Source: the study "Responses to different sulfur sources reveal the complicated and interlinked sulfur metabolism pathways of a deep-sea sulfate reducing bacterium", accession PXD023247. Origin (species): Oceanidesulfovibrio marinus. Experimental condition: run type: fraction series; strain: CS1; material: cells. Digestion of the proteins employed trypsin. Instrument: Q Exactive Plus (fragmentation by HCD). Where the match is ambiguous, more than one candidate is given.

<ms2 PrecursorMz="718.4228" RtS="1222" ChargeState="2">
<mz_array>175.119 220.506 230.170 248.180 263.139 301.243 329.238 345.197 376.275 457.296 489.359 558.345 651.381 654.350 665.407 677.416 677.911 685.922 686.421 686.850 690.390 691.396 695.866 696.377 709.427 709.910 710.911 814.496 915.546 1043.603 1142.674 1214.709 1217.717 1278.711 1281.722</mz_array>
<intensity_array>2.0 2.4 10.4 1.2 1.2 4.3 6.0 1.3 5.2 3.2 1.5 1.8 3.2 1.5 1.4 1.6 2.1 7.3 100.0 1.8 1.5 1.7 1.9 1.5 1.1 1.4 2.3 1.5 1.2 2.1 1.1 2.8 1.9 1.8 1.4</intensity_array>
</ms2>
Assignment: (+229.16)-VQTGQGM(+15.99)LK(+229.16) (leaning, 70%); or anything else (doubtful, 30%)
Interpreted peaks: 230.170 = tag ion | 301.243 = a1 | 329.238 = b1 | 376.275 = y1 | 457.296 = b2 | 489.359 = y2 | 558.345 = b3 | 686.421 = precursor-CH4SO(2+) | 709.910 = precursor-NH3(2+) | 814.496 = y6-CH4SO | 915.546 = y7-CH4SO | 1043.603 = y8-CH4SO